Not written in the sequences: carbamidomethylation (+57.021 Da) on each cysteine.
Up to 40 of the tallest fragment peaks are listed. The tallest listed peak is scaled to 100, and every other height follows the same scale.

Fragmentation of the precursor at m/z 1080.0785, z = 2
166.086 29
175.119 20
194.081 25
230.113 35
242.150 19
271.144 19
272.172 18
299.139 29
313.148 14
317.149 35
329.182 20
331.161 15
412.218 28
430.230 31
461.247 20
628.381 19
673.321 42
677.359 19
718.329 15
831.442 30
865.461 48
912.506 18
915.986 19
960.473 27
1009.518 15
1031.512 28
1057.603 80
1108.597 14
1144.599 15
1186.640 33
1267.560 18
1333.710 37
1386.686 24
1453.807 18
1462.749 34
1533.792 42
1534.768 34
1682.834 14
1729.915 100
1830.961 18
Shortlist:
1) TGAVTPVAEFEPVALAGTSVSR - 0.90
Modified residues: none; Elemental formula: C95H155N25O32; Calculated monoisotopic mass: 2158.1270 Da; Precursor error: +7.2 ppm; Explained intensity: 56%; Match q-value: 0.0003
Assignments: 1729.915 -> y17; 1057.603 -> y11; 865.461 -> y17++; 1533.792 -> y15; 673.321 -> internal PVAEFE; 1333.710 -> y13; 230.113 -> b3; 1462.749 -> y14; 1186.640 -> y12; 430.230 -> b5; 412.218 -> b5-H2O; 175.119 -> y1; 329.182 -> b4; 915.986 -> y18++; 677.359 -> y7; 242.150 -> internal LAG; 1830.961 -> y18

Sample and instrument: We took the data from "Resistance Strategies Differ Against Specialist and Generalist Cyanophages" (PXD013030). Sample details: organism: Synechococcus; treatment: cyanophage infection. Proteins were cut into peptides with trypsin. Spectra were acquired by HCD fragmentation; the instrument was Q Exactive.